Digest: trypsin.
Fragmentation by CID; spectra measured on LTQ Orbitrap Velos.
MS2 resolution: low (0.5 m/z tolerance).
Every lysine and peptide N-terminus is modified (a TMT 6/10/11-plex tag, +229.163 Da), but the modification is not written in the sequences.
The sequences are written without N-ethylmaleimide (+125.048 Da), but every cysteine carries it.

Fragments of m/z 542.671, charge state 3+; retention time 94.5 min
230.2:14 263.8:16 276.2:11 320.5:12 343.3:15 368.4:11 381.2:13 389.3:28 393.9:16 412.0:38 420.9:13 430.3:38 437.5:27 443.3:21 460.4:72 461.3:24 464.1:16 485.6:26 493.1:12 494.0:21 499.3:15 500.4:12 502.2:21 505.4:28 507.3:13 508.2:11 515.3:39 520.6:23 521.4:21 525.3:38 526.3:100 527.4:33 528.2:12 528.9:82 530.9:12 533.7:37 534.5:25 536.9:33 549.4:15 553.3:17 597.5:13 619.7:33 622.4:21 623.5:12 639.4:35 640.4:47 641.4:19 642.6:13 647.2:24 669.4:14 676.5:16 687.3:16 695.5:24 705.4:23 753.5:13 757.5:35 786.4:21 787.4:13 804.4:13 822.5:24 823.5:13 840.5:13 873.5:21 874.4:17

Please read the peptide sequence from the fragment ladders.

Precursor at m/z 542.671 and 3+, hence neutral mass 1624.991 Da.

Start at 19.018 (water plus a proton) and follow the y series from the C-terminus:
y2 276.2: +257.2 = possibly A + W, or E + Q, or R + T
y3 389.3: +113.1 = L/I
y4 526.3: +137.0 = H
y5 639.4: +113.1 = L/I
y6 786.4: +147.0 = F
y7 873.5: +87.1 = S
Spacing between the final y ion and MH+: 752.5 = an open gap

b ions read from the N-terminal end; the starting point is a proton (1.007):
b1 343.3: +342.3 = L/I with the terminal +229.16
b3 553.3: +210.0 = possibly L/I + P
b4 640.4: +87.1 = S
b5 753.5: +113.1 = L/I
b6 840.5: +87.0 = S

Result: L[210.0]SLSFLHL[257.2], incomplete where a mass is shown. Any L could be I.

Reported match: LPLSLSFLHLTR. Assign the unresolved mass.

- PL: calculated 210.137, observed 210.0
- TR: calculated 257.149, observed 257.2
Calculated mass 1624.987 Da; observed 1624.991 Da.

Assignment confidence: almost certain
Ions assigned:
mz,ion
526.3,y4
640.4,b4
525.3,a3
412.0,b6-H2O++
639.4,y5
527.4,y4 M+1
536.9,p-H2O+++
619.7,b9++
389.3,y3
437.5,y7++
873.5,y7
494.0,y8++
786.4,y6
622.4,b4-H2O or y5-NH3
641.4,b4 M+1
553.3,b3
393.9,y6++
343.3,b1
840.5,b6
753.5,b5
420.9,b6++
787.4,y6 M+1
276.2,y2